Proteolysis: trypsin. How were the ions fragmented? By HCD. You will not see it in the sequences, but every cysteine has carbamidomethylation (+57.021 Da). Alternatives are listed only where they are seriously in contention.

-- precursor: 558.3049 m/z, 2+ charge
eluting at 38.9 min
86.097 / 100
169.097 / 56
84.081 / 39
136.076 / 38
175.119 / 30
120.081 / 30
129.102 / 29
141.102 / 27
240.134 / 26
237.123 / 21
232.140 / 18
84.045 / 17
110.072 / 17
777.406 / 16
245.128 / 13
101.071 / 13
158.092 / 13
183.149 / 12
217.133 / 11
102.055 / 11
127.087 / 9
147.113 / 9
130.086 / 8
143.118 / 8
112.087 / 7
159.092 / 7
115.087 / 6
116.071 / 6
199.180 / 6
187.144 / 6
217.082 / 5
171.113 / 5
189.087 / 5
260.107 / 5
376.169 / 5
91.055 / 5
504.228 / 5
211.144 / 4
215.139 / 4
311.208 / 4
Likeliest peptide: APAVPFMQVR
Confidence in the match: 0.90
Alternatives: none
Modifications: none; Calculated mass: 1114.5957 Da; Backbone bonds with an ion: 4 of 9; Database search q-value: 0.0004; Measured neutral mass: 1114.595 Da; Residues the ladder does not order: A1-P2, P5-V9
Peak identities: 169.097 b(2)+, 175.119 y(1)+, 120.081 imm(F), 141.102 a(2)+, 240.134 b(3)+, 84.045 imm(Q-NH3), 777.406 y(6)+, 101.071 imm(Q), 158.092 y(1)-NH3+, 112.087 imm(R-NH3), 376.169 int. PFM, 504.228 int. PFMQ